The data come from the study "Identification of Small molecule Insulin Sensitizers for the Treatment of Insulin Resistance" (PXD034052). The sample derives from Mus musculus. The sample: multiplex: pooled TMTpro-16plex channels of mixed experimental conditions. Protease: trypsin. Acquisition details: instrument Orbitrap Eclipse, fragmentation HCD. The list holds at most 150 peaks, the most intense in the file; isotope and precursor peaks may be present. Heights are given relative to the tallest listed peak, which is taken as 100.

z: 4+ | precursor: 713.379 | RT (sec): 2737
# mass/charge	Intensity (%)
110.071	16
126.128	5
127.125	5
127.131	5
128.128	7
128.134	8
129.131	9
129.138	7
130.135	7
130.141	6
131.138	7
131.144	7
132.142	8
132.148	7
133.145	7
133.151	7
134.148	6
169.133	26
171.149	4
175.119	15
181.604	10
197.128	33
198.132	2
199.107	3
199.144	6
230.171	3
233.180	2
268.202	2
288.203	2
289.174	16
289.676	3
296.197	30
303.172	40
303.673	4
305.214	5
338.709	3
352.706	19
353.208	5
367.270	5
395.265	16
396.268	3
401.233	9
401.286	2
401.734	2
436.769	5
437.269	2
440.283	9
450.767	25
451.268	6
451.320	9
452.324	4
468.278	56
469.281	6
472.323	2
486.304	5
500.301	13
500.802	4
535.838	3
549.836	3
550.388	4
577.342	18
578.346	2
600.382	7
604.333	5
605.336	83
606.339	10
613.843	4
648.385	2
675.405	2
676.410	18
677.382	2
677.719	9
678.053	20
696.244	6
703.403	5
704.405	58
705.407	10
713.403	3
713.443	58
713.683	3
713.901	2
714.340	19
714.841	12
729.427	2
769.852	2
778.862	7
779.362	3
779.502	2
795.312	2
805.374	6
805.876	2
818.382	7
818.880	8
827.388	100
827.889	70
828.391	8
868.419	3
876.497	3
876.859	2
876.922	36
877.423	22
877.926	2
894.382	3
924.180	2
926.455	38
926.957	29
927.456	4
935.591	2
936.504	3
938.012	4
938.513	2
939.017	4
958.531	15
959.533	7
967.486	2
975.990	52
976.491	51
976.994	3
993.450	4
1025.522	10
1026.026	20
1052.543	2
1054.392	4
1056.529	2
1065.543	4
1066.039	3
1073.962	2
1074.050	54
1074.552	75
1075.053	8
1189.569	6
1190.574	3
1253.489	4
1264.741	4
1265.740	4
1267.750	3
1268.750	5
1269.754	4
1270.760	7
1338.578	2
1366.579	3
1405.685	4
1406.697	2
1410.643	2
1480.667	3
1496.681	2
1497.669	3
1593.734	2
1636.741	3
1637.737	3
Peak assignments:
* 175.119 = y1 +R
* 288.203 = y2 +L
* 401.286 = y3 +I
* 472.323 = y4 +A
* 600.382 = y5 +Q
* 729.427 = y6 +E
* 958.531 = y8 +TQ
* 1405.685 = y13
* 778.862 = y14 2+ +E[Cation:Na]
* 827.388 = y15 2+ +P
* 876.922 = y16 2+ +V
* 926.455 = y17 2+ +V
* 975.990 = y18 2+ +V
* 1025.522 = y19 2+ +V
* 1074.050 = y20 2+ +P
* 468.278 = b1 +[TMTpro]-Y
* 605.336 = b2 +H
* 303.172 = b2 2+
* 704.405 = b3 +V
* 352.706 = b3 2+
* 401.233 = b4 2+ +P
* 450.767 = b5 2+ +V
* 500.301 = b6 2+ +V
* 549.836 = b7 2+ +V
* 1056.529 = y9-NH3
* 769.852 = y14-H2O 2+
* 1636.741 = y15-NH3
* 818.382 = y15-H2O 2+
* 818.880 = y15-NH3 2+
* 1065.543 = y20-NH3 2+
* 1052.543 = b17-H2O 2+
* 440.283 = a1
* 577.342 = a2
* 676.410 = a3
* 169.133 = int(VP-CO)
* 171.149 = int(VV-CO)
* 197.128 = int(VP)
* 199.144 = int(VV)
* 296.197 = int(VPV)
* 395.265 = int(VPVV)
* 110.071 = Imm-H
* 305.214 = cleaved tag
* 126.128 = tag reporter
* 127.125 = tag reporter
* 127.131 = tag reporter
* 128.128 = tag reporter
* 128.134 = tag reporter
* 129.131 = tag reporter
* 129.138 = tag reporter
* 130.135 = tag reporter
* 130.141 = tag reporter
* 131.138 = tag reporter
* 131.144 = tag reporter
* 132.142 = tag reporter
* 132.148 = tag reporter
* 133.145 = tag reporter
* 133.151 = tag reporter
* 134.148 = tag reporter
* 198.132 = int(VP) iso1
* 303.673 = b2 2+ iso1
* 353.208 = b3 2+ iso1
* 396.268 = int(VPVV) iso1
* 401.734 = b4 2+ iso1
* 451.268 = b5 2+ iso1
* 469.281 = b1 iso1
* 500.802 = b6 2+ iso1
* 578.346 = a2 iso1
* 606.339 = b2 iso1
* 705.407 = b3 iso1
* 779.362 = y14 2+ iso1
* 827.889 = y15 2+ iso1
* 828.391 = y15 2+ iso2
* 877.423 = y16 2+ iso1
* 877.926 = y16 2+ iso2
* 926.957 = y17 2+ iso1
* 927.456 = y17 2+ iso2
* 959.533 = y8 iso1
* 976.491 = y18 2+ iso1
* 976.994 = y18 2+ iso2
* 1026.026 = y19 2+ iso1
* 1066.039 = y20-NH3 2+ iso1
* 1074.552 = y20 2+ iso1
* 1075.053 = y20 2+ iso2
* 1406.697 = y13 iso1
* 1637.737 = y15-NH3 iso1
Likeliest peptide: [TMTpro]-YHVPVVVVPEGSTSDTQEQAILR and a sodium ion in place of a proton (+21.982 Da), position not fixed by the fragments (0.90)
Protein: Dolichyl-diphosphooligosaccharide--protein glycosyltransferase subunit 2 (Rpn2, Q9DBG6) | Residues: 267-289 | Precursor neutral mass: 2849.487 Da